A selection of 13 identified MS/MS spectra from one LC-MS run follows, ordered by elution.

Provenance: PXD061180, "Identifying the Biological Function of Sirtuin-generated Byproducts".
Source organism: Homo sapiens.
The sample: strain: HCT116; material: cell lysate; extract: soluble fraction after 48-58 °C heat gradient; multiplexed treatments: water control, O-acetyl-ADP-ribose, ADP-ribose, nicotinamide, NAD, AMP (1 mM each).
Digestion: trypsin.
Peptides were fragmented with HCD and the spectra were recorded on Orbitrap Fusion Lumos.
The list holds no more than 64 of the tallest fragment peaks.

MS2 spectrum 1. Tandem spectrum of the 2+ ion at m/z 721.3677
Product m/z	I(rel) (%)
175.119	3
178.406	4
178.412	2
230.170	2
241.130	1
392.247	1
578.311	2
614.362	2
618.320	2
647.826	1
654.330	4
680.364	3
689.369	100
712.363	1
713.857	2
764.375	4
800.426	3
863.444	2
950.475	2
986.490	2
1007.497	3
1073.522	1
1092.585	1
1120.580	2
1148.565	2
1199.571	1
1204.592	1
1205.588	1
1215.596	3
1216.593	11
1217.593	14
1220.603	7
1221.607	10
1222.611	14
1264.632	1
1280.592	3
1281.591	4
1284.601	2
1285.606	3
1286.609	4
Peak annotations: 175.119 -> y1 +R, 392.247 -> b1 +[+304.2071]-S, 578.311 -> b3 +GE, 764.375 -> b5 +GE, 863.444 -> b6 +V, 950.475 -> b7 +S, 1007.497 -> b8 +G, 1120.580 -> b9 +L, 614.362 -> y6-CH4SO, 800.426 -> y8-CH4SO, 986.490 -> y10-CH4SO, 1092.585 -> a9, 689.369 -> parent-CH4SO++, 712.363 -> parent-H2O++
ID: [+304.2071]-SGEGEVSGLM[+15.9949]R
Estimated confidence: probable
Also possible: none

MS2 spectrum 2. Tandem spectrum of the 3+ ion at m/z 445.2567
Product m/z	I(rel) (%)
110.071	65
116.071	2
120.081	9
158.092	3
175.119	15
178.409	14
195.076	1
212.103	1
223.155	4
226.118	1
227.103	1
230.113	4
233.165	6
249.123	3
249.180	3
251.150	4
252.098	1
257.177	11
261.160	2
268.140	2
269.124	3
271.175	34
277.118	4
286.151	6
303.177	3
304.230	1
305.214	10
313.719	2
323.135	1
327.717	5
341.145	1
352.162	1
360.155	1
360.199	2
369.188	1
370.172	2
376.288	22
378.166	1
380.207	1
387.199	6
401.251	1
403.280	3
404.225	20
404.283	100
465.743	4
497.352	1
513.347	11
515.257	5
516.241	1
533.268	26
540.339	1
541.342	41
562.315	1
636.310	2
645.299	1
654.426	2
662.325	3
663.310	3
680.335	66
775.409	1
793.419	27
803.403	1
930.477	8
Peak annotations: 175.119 -> y1 +R, 303.177 -> y2 +Q, 404.225 -> y3 +T, 533.268 -> y4 +E, 680.335 -> y5 +F, 793.419 -> y6 +L, 930.477 -> y7 +H, 465.743 -> y7++, 404.283 -> b1 +[+304.2071]-V, 541.342 -> b2 +H, 271.175 -> b2++, 654.426 -> b3 +L, 327.717 -> b3++, 401.251 -> b4++ +F, 158.092 -> y1-NH3, 286.151 -> y2-NH3, 387.199 -> y3-NH3, 515.257 -> y4-H2O, 516.241 -> y4-NH3, 662.325 -> y5-H2O, 663.310 -> y5-NH3, 775.409 -> y6-H2O, 376.288 -> a1, 513.347 -> a2, 212.103 -> internal TQ-H2O, 223.155 -> internal HL-CO, 230.113 -> internal TQ, 233.165 -> internal LF-CO, 249.123 -> internal FE-CO, 251.150 -> internal HL, 261.160 -> internal LF, 277.118 -> internal FE, 360.155 -> internal FET-H2O, 378.166 -> internal FET, 110.071 -> Imm-H, 120.081 -> Imm-F, 305.214 -> whole tag
ID: [+304.2071]-VHLFETQR
Estimated confidence: confident
Also possible: none

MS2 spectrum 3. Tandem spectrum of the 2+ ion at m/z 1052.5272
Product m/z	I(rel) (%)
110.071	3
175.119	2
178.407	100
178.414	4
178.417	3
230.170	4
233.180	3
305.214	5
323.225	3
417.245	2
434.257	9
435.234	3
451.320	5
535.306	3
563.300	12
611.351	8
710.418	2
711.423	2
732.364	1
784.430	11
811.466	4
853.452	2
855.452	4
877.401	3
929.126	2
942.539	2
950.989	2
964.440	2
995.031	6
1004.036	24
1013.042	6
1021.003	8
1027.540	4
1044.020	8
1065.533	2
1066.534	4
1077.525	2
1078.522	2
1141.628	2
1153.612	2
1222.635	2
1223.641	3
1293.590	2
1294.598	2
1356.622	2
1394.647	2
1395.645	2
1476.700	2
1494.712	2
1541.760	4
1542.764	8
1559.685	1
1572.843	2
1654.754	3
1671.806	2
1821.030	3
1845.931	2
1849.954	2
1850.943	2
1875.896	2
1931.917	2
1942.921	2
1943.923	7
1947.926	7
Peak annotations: 451.320 -> y1 +K[+304.2071], 611.351 -> y2 +C[+57.0215], 710.418 -> y3 +V, 811.466 -> y4 +T, 1027.540 -> y6 +SE, 1541.760 -> y11, 434.257 -> b1 +[+304.2071]-E, 563.300 -> b2 +E, 877.401 -> b5 +PC[+57.0215]G, 964.440 -> b6 +S, 1077.525 -> b7 +L, 1293.590 -> b9 +SE, 1394.647 -> b10 +T, 535.306 -> a2, 1044.020 -> parent-NH3++, 305.214 -> whole tag, 1078.522 -> b7 isotope, 1294.598 -> b9 isotope, 1395.645 -> b10 isotope, 1542.764 -> y11 isotope
ID: [+304.2071]-EEPC[+57.0215]GSLSETVC[+57.0215]K[+304.2071]
Estimated confidence: confident
Also possible: none

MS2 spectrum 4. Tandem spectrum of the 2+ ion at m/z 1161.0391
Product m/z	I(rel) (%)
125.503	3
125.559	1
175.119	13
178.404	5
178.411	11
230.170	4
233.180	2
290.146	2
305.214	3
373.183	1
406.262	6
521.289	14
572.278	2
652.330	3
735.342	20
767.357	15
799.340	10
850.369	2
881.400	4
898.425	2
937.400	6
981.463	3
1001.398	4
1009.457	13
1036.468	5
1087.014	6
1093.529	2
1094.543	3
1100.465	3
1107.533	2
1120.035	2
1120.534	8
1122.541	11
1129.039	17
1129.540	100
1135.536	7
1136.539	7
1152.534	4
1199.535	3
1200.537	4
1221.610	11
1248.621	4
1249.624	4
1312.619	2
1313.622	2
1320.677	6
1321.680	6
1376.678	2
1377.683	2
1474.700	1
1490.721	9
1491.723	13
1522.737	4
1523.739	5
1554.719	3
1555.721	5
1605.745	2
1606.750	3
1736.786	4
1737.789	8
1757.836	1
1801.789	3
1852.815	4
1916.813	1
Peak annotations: 175.119 -> y1 +R, 290.146 -> y2 +D, 799.340 -> y6, 1001.398 -> y8 +SD, 1100.465 -> y9 +V, 1199.535 -> y10 +V, 1312.619 -> y11 +I, 1554.719 -> y13 +NQ, 406.262 -> b1 +[+304.2071]-T, 521.289 -> b2 +D, 652.330 -> b3 +M, 767.357 -> b4 +D, 881.400 -> b5 +N, 1009.457 -> b6 +Q, 1122.541 -> b7 +I, 1221.610 -> b8 +V, 1320.677 -> b9 +V, 1522.737 -> b11 +SD, 373.183 -> y3-CH4SO, 572.278 -> y5-CH4SO, 735.342 -> y6-CH4SO, 850.369 -> y7-CH4SO, 937.400 -> y8-CH4SO, 1036.468 -> y9-CH4SO, 1135.536 -> y10-CH4SO, 1248.621 -> y11-CH4SO, 1376.678 -> y12-CH4SO, 1490.721 -> y13-CH4SO, 1605.745 -> y14-CH4SO, 1736.786 -> y15-CH4SO, 981.463 -> a6, 1094.543 -> a7, 1129.039 -> parent-CH4SO++, 1152.534 -> parent-NH3++, 305.214 -> whole tag, 1136.539 -> y10-CH4SO isotope, 1200.537 -> y10 isotope, 1249.624 -> y11-CH4SO isotope, 1313.622 -> y11 isotope, 1321.680 -> b9 isotope, 1377.683 -> y12-CH4SO isotope, 1491.723 -> y13-CH4SO isotope, 1523.739 -> b11 isotope, 1555.721 -> y13 isotope, 1606.750 -> y14-CH4SO isotope, 1737.789 -> y15-CH4SO isotope
ID: [+304.2071]-TDMDNQIVVSDYAQM[+15.9949]DR
Estimated confidence: confident
Also possible: none

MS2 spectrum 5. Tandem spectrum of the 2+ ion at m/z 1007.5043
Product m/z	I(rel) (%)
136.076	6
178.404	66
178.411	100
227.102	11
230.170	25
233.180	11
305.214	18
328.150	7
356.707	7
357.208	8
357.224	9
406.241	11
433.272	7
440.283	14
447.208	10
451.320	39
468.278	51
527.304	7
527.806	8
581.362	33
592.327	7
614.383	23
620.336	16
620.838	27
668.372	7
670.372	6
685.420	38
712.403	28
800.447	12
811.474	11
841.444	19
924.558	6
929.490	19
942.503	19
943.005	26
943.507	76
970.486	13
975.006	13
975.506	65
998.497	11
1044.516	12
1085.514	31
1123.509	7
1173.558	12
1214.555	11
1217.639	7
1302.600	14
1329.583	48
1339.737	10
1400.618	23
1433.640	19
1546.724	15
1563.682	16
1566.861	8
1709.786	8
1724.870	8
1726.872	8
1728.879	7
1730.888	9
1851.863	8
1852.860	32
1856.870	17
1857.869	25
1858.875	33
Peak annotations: 451.320 -> y1 +K[+304.2071], 614.383 -> y2 +Y, 685.420 -> y3 +A, 800.447 -> y4 +D, 929.490 -> y5 +E, 1044.516 -> y6 +D, 1173.558 -> y7 +E, 1302.600 -> y8 +E, 1433.640 -> y9 +M, 1546.724 -> y10 +L, 468.278 -> b1 +[+304.2071]-Y, 581.362 -> b2 +L, 712.403 -> b3 +M, 841.444 -> b4 +E, 970.486 -> b5 +E, 1085.514 -> b6 +D, 1214.555 -> b7 +E, 1329.583 -> b8 +D, 1400.618 -> b9 +A, 1563.682 -> b10 +Y, 440.283 -> a1, 998.497 -> parent-H2O++, 136.076 -> Imm-Y, 305.214 -> whole tag
ID: [+304.2071]-YLMEEDEDAYK[+304.2071]
Estimated confidence: confident
Also possible: none

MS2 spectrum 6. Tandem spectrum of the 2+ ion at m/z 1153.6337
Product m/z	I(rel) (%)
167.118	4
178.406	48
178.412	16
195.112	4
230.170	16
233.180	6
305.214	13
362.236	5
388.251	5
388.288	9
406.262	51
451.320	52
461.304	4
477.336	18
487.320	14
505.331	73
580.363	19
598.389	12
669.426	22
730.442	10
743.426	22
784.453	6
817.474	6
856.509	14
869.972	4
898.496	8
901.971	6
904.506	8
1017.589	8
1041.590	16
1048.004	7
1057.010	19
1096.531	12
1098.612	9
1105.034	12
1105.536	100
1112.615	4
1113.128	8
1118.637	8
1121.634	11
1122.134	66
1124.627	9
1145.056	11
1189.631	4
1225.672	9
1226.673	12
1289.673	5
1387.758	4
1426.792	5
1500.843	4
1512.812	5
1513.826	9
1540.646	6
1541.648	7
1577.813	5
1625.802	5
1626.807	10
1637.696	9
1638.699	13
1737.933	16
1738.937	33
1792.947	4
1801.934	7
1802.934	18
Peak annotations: 451.320 -> y1 +K[+304.2071], 580.363 -> y2 +E, 743.426 -> y3 +Y, 856.509 -> y4 +L, 1041.590 -> y6 +GQ, 1289.673 -> y8 +TM[+15.9949], 1801.934 -> y13, 406.262 -> b1 +[+304.2071]-T, 505.331 -> b2 +V, 730.442 -> b4 +PQ, 817.474 -> b5 +S, 904.506 -> b6 +S, 1017.589 -> b7 +L, 1118.637 -> b8 +T, 1124.627 -> y7-CH4SO, 1225.672 -> y8-CH4SO, 1737.933 -> y13-CH4SO, 487.320 -> b2-H2O, 477.336 -> a2, 1121.634 -> parent-CH4SO++, 305.214 -> whole tag, 1226.673 -> y8-CH4SO isotope
ID: [+304.2071]-TVPQSSLTM[+15.9949]GQLYEK[+304.2071]
Estimated confidence: confident
Also possible: none

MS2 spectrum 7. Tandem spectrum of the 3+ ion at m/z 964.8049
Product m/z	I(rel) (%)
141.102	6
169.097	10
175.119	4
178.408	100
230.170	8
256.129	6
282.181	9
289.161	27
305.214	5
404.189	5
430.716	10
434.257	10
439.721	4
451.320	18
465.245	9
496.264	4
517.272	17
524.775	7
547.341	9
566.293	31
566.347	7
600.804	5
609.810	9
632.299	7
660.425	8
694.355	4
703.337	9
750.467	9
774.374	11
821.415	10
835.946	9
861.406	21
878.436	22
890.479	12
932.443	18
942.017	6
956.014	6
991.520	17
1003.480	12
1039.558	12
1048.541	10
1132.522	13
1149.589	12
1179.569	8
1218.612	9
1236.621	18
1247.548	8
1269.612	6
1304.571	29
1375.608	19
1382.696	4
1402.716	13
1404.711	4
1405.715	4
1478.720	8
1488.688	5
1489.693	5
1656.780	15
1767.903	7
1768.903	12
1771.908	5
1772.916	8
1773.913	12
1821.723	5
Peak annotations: 175.119 -> y1 +R, 289.161 -> y2 +N, 404.189 -> y3 +D, 517.272 -> y4 +L, 632.299 -> y5 +D, 703.337 -> y6 +A, 774.374 -> y7 +A, 861.406 -> y8 +S, 932.443 -> y9 +A, 1003.480 -> y10 +A, 1132.522 -> y11 +E, 1247.548 -> y12 +D, 1304.571 -> y13 +G, 1375.608 -> y14 +A, 1488.688 -> y15 +L, 1656.780 -> y17 +PA, 465.245 -> b1 +[+304.2071]-C[+57.0215], 566.293 -> b2 +T, 821.415 -> b5 +PGT, 878.436 -> b6 +G, 991.520 -> b7 +L, 1048.541 -> b8 +G, 1149.589 -> b9 +T, 1236.621 -> b10 +S, 1404.711 -> b12 +PA, 1218.612 -> b10-H2O, 141.102 -> internal PA-CO, 169.097 -> internal PA, 256.129 -> internal TPG, 282.181 -> internal PAL, 305.214 -> whole tag, 1405.715 -> b12 isotope, 1489.693 -> y15 isotope
ID: [+304.2071]-C[+57.0215]TPGTGLGTSPALAGDEAASAADLDNR
Estimated confidence: confident
Also possible: none

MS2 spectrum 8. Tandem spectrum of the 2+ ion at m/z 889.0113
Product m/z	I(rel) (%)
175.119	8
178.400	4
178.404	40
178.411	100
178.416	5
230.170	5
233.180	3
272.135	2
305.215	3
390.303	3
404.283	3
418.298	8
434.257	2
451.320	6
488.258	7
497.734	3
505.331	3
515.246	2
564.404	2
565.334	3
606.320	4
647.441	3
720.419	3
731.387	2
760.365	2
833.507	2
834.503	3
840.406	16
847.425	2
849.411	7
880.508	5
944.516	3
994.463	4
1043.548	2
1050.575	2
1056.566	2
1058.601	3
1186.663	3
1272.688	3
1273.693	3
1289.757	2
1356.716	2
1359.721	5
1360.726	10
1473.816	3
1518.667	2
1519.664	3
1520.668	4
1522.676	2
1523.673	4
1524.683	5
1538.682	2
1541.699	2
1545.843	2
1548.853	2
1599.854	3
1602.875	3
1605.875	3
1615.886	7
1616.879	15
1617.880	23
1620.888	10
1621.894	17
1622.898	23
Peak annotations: 175.119 -> y1 +R, 488.258 -> y4 +AQN, 944.516 -> y8, 1272.688 -> y11 +SQI, 1359.721 -> y12 +S, 418.298 -> b1 +[+304.2071]-L, 505.331 -> b2 +S, 720.419 -> b4 +SQ, 833.507 -> b5 +I, 1289.757 -> b9, 272.135 -> y2-NH3, 390.303 -> a1, 305.215 -> whole tag, 1273.693 -> y11 isotope
ID: [+304.2071]-LSSQITLLEAQNR
Estimated confidence: probable
Also possible: none

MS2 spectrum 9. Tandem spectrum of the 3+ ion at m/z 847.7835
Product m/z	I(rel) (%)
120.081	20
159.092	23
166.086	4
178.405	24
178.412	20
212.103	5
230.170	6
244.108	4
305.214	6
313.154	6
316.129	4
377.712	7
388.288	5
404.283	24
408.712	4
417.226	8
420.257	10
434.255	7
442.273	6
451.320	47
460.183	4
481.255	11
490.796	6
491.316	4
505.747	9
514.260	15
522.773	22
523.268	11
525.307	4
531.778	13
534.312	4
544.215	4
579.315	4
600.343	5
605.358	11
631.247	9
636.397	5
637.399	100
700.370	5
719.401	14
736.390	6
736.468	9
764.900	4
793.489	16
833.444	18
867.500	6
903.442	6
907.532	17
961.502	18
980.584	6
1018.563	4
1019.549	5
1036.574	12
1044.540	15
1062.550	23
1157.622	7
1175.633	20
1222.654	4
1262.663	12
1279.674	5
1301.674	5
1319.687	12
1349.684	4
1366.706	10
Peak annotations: 451.320 -> y1 +K[+304.2071], 637.399 -> y2 +W, 736.468 -> y3 +V, 793.489 -> y4 +G, 907.532 -> y5 +N, 1036.574 -> y6 +E, 1222.654 -> y7 +W, 1279.674 -> y8 +G, 1366.706 -> y9 +S, 404.283 -> b1 +[+304.2071]-V, 491.316 -> b2 +S, 605.358 -> b3 +N, 719.401 -> b4 +N, 833.444 -> b5 +N, 961.502 -> b6 +Q, 1062.550 -> b7 +T, 1175.633 -> b8 +I, 1262.663 -> b9 +S, 1319.687 -> b10 +G, 1018.563 -> y6-H2O, 1019.549 -> y6-NH3, 1349.684 -> y9-NH3, 1044.540 -> b7-H2O, 1157.622 -> b8-H2O, 1301.674 -> b10-H2O, 244.108 -> internal GW, 316.129 -> internal WE, 460.183 -> internal SGWE, 159.092 -> Imm-W, 305.214 -> whole tag
ID: [+304.2071]-VSNNNQTISGWENGVWK[+304.2071]
Estimated confidence: confident
Also possible: none

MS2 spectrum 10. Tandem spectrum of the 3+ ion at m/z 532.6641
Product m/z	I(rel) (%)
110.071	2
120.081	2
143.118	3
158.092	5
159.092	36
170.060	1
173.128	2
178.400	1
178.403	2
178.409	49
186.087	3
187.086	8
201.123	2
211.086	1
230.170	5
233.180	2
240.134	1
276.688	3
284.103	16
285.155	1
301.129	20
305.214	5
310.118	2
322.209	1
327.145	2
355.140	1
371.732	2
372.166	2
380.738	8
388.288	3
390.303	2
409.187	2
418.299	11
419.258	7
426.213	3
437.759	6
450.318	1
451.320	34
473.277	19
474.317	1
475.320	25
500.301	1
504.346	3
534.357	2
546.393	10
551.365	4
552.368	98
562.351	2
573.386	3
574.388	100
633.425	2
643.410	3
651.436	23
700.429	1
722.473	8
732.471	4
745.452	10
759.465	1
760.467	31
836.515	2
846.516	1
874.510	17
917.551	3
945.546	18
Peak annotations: 451.320 -> y1 +K[+304.2071], 552.368 -> y2 +T, 276.688 -> y2++, 651.436 -> y3 +V, 722.473 -> y4 +A, 836.515 -> y5 +N, 418.299 -> b1 +[+304.2071]-I, 475.320 -> b2 +G, 574.388 -> b3 +V, 760.467 -> b4 +W, 874.510 -> b5 +N, 945.546 -> b6 +A, 534.357 -> y2-H2O, 633.425 -> y3-H2O, 390.303 -> a1, 546.393 -> a3, 732.471 -> a4, 846.516 -> a5, 917.551 -> a6, 158.092 -> internal NA-CO, 173.128 -> internal VT-CO, 186.087 -> internal NA, 201.123 -> internal VT, 285.155 -> internal NAV, 301.129 -> internal WN, 372.166 -> internal WNA, 159.092 -> Imm-W, 305.214 -> whole tag
ID: [+304.2071]-IGVWNAVTK[+304.2071]
Estimated confidence: confident
Also possible: none

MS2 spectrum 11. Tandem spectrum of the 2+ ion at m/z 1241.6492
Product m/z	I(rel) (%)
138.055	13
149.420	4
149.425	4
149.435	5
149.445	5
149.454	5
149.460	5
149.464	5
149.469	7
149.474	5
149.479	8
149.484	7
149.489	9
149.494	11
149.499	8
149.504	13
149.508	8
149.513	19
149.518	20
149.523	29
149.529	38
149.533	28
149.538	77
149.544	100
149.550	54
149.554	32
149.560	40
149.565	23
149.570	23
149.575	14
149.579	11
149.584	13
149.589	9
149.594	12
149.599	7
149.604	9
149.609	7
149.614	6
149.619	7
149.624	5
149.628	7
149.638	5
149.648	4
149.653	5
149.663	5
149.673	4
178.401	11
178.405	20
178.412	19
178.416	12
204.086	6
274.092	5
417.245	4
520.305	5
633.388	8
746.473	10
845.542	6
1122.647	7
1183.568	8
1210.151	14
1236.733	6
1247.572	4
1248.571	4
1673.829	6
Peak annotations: 417.245 -> y3 +ELR, 1247.572 -> y10, 520.305 -> b2 +[+304.2071]-TN, 633.388 -> b3 +L, 746.473 -> b4 +I, 845.542 -> b5 +V, 1122.647 -> b7 +NY, 1183.568 -> y10-CH4SO, 1248.571 -> y10 isotope
ID: [+304.2071]-TNLIVNYLPQNM[+15.9949]TQDELR
Estimated confidence: probable
Also possible: none

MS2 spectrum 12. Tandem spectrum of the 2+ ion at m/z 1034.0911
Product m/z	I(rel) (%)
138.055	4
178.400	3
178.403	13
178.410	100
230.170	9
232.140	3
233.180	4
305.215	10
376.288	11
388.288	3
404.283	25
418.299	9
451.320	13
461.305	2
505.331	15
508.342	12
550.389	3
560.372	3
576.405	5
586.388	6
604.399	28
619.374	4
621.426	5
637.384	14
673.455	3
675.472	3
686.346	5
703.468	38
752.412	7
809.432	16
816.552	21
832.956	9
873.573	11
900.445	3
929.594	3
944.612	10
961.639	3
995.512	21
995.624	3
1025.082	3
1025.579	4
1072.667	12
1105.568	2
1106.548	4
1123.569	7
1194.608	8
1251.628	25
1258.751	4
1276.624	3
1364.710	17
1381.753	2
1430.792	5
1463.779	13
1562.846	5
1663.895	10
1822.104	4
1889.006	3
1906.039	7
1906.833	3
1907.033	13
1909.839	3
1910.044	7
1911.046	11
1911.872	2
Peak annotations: 451.320 -> y1 +K[+304.2071], 508.342 -> y2 +G, 637.384 -> y3 +E, 752.412 -> y4 +D, 809.432 -> y5 +G, 995.512 -> y6 +W, 1123.569 -> y7 +Q, 1194.608 -> y8 +A, 1251.628 -> y9 +G, 1364.710 -> y10 +L, 1463.779 -> y11 +V, 1562.846 -> y12 +V, 1663.895 -> y13 +T, 404.283 -> b1 +[+304.2071]-V, 505.331 -> b2 +T, 604.399 -> b3 +V, 703.468 -> b4 +V, 816.552 -> b5 +L, 873.573 -> b6 +G, 944.612 -> b7 +A, 1072.667 -> b8 +Q, 1258.751 -> b9 +W, 1430.792 -> b11 +GD, 619.374 -> y3-H2O, 1105.568 -> y7-H2O, 1106.548 -> y7-NH3, 586.388 -> b3-H2O, 376.288 -> a1, 576.405 -> a3, 675.472 -> a4, 1025.082 -> parent-H2O++, 1025.579 -> parent-NH3++, 305.215 -> whole tag
ID: [+304.2071]-VTVVLGAQWGDEGK[+304.2071]
Estimated confidence: confident
Also possible: none

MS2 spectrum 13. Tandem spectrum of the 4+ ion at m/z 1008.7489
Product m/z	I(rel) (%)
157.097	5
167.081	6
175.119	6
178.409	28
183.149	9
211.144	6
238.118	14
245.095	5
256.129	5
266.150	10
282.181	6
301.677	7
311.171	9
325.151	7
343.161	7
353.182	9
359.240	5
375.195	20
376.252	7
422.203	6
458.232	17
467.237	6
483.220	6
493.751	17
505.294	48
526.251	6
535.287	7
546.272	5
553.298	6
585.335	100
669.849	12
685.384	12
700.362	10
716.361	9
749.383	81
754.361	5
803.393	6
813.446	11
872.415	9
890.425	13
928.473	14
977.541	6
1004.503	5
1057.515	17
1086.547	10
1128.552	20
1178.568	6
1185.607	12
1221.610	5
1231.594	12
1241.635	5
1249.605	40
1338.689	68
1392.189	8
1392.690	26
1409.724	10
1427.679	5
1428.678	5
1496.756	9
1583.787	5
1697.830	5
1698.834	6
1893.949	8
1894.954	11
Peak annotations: 175.119 -> y1 +R, 359.240 -> y3 +LA, 585.335 -> y5 +PE, 700.362 -> y6 +D, 813.446 -> y7 +I, 928.473 -> y8 +D, 1057.515 -> y9 +E, 1128.552 -> y10 +A, 1241.635 -> y11 +L, 1338.689 -> y12 +P, 669.849 -> y12++, 1409.724 -> y13 +A, 1496.756 -> y14 +S, 1583.787 -> y15 +S, 1697.830 -> y16 +N, 1893.949 -> y18 +PV, 1392.189 -> y27++, 376.252 -> b1 +[+304.2071]-A, 505.294 -> b2 +E, 749.383 -> b4 +PM[+15.9949], 1004.503 -> b7 +PSA, 1178.568 -> b9 +SS, 1249.605 -> b10 +A, 1392.690 -> y13-NH3, 685.384 -> b4-CH4SO, 1185.607 -> b10-CH4SO, 1231.594 -> b10-H2O, 1221.610 -> a10, 183.149 -> internal PL-CO, 211.144 -> internal PL, 238.118 -> internal PSA-H2O, 245.095 -> internal PM[+15.9949], 256.129 -> internal PSA, 266.150 -> internal APP, 282.181 -> internal APL, 311.171 -> internal PVN, 343.161 -> internal PSAS, 353.182 -> internal SAPP, 526.251 -> internal PLAED, 553.298 -> internal PPASSL, 1698.834 -> y16 isotope, 1894.954 -> y18 isotope
ID: [+304.2071]-AEPM[+15.9949]PSASSAPPASSLYSSPVNSSAPLAEDIDPELAR
Estimated confidence: confident
Also possible: none